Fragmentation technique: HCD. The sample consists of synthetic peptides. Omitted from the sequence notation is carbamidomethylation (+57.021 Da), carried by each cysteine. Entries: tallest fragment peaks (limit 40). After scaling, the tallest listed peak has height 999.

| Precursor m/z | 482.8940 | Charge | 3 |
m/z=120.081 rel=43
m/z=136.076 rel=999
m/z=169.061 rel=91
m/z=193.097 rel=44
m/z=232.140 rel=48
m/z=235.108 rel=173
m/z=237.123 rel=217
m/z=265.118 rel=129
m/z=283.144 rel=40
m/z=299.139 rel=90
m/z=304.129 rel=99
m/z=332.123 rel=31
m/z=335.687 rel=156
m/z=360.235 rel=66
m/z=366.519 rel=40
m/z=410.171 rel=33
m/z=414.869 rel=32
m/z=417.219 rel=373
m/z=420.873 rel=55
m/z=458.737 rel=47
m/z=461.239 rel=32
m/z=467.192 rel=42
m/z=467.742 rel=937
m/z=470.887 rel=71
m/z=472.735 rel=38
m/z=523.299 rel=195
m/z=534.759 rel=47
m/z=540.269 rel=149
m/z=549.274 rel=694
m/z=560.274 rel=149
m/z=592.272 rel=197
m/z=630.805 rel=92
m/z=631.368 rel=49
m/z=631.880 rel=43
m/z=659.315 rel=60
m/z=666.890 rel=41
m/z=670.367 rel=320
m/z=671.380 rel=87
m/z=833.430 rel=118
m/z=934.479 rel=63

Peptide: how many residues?
The peptide is 11 residues long.

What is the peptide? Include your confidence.
EGYYTYFYKGR
Confidence: 0.99

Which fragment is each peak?
136.076 imm. Y, 467.742 y7++, 549.274 y8++, 417.219 y6++, 670.367 y5, 237.123 int(YT-CO), 523.299 y4, 335.687 y5++, 540.269 y8-H2O++, 265.118 int(YT), 833.430 y6, 630.805 y9++, 169.061 b2-H2O, 360.235 y3, 934.479 y7, 659.315 y10++, 420.873 y9+++, 232.140 y2, 458.737 y7-H2O++, 120.081 imm. F, 366.519 y8+++, 332.123 b3-H2O